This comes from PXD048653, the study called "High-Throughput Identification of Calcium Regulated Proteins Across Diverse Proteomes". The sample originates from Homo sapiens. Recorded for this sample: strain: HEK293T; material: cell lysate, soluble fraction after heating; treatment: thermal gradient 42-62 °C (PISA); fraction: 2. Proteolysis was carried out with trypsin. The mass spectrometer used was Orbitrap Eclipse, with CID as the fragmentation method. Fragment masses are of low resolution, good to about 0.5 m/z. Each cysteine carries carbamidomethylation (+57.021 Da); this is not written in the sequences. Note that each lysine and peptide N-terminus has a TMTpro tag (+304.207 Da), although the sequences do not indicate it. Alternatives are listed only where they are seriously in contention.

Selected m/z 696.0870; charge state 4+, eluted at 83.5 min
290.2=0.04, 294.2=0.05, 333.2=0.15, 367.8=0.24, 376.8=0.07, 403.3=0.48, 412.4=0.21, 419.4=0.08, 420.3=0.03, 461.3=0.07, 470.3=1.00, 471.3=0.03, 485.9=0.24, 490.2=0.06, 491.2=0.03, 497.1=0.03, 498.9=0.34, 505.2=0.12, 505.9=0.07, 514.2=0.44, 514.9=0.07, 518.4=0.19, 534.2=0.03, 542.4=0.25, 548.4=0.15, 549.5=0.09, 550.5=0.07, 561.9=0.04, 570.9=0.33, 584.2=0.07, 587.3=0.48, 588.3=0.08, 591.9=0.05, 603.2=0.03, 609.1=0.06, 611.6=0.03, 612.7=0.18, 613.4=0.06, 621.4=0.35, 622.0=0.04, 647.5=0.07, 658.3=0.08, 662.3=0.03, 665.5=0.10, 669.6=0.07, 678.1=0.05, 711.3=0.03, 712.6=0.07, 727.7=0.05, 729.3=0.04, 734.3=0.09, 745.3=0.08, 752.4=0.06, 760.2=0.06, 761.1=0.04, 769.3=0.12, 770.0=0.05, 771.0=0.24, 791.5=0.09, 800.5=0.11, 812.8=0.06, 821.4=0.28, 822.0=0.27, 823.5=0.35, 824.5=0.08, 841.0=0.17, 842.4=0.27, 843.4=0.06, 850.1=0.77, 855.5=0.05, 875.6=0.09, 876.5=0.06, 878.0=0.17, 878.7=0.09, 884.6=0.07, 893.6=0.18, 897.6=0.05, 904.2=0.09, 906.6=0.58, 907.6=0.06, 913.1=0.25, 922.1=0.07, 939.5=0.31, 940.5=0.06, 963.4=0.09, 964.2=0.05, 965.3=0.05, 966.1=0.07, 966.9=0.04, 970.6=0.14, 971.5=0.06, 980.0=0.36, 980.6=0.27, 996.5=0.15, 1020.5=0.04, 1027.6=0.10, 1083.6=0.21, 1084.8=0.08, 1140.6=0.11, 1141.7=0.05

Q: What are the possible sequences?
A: NVM[Oxidation]SAFGLTDDQVSGPPSAPAEDR
Match probability: 99%
Other candidates: none

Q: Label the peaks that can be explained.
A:
  290.2 y_2
  587.3 y_5
  658.3 y_6
  745.3 y_7
  842.4 y_8
  939.5 y_9
  470.3 y_9++
  996.5 y_10
  498.9 y_10++
  1083.6 y_11
  542.4 y_11++
  591.9 y_12++
  771.0 y_15++
  821.4 y_16++
  878.0 y_17++
  906.6 y_18++
  980.0 y_19++
  518.4 b_2
  665.5 b_3
  752.4 b_4
  823.5 b_5
  1027.6 b_7
  1140.6 b_8
  570.9 b_8++
  621.4 b_9++
  800.5 b_12++
  850.1 b_13++
  893.6 b_14++
  791.5 b_12-H2O++
  841.0 b_13-H2O++
  913.1 b_15-H2O++
  419.4 b_1 or y_3
  970.6 b_6 or b_16++
  588.3 y_5 M+1
  843.4 y_8 M+1
  940.5 y_9 M+1
  1084.8 y_11 M+1
  1141.7 b_8 M+1

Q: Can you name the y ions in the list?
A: y2, y5, y6, y7, y8, y9, y10, y11, y12, y15, y16, y17, y18 and y19.

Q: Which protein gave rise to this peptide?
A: Protein TFG (TFG, Q92734), residues 180 to 203.